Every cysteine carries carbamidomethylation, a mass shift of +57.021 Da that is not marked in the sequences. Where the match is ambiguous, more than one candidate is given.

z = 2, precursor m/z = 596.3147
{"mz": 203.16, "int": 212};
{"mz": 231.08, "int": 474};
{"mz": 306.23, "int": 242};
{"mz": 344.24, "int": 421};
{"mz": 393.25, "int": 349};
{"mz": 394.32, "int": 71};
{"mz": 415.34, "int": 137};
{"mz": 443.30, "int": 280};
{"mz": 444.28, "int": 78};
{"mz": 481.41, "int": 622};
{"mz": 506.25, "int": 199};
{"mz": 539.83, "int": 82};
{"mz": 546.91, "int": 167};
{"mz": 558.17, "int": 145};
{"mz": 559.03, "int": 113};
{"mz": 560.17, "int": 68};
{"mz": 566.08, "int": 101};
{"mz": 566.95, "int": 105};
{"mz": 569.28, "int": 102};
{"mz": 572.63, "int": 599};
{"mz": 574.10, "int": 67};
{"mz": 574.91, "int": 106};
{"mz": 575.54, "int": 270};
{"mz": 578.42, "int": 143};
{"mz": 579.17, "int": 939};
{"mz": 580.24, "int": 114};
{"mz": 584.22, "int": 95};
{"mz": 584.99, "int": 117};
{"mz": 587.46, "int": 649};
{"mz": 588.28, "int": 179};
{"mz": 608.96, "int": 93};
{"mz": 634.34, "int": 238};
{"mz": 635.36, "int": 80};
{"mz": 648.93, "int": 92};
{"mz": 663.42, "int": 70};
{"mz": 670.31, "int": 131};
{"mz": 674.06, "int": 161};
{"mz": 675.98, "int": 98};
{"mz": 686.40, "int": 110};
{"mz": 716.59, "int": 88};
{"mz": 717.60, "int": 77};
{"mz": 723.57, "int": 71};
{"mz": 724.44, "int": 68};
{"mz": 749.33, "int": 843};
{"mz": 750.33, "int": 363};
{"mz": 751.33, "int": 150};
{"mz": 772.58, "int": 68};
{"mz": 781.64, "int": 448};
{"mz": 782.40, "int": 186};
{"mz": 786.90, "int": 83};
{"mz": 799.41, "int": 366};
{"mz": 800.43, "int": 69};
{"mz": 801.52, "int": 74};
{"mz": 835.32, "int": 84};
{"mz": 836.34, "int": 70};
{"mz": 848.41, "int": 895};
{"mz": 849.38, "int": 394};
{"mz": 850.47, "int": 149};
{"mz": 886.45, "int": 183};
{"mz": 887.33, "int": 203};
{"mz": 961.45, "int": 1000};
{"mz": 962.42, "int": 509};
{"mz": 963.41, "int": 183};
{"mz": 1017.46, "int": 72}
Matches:
#1 VMIVDQLSMR, almost certain, 99%
Modified residues: none; Theoretical neutral mass: 1190.6152 Da; Mass error: -0.3 ppm; Order not shown by the fragments: none
Labelled peaks:
203.16	a2+
231.08	b2+
306.23	y2+
344.24	b3+
393.25	y3+
394.32	y3+ isotope
415.34	a4+
443.30	b4+
444.28	b4+ isotope
481.41	y8++
506.25	y4+
546.91	y9++
558.17	b5+
587.46	precursor-H2O++
634.34	y5+
635.36	y5+ isotope
686.40	b6+
749.33	y6+
750.33	y6+ isotope
799.41	b7+
800.43	b7+ isotope
848.41	y7+
849.38	y7+ isotope
886.45	b8+
961.45	y8+
962.42	y8+ isotope
1017.46	b9+

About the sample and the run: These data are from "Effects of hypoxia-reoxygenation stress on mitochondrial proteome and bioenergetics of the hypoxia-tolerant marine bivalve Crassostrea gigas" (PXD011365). Source species: Magallana gigas. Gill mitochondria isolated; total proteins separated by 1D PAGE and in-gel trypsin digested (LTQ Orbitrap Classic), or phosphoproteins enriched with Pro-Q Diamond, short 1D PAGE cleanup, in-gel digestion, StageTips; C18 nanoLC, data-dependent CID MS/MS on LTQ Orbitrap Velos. Conditions of this sample: material: gill mitochondria; extract: phosphoprotein-enriched mitochondrial proteins. The digest was prepared with trypsin. Fragments were measured at unit resolution, so match them within 0.5 m/z.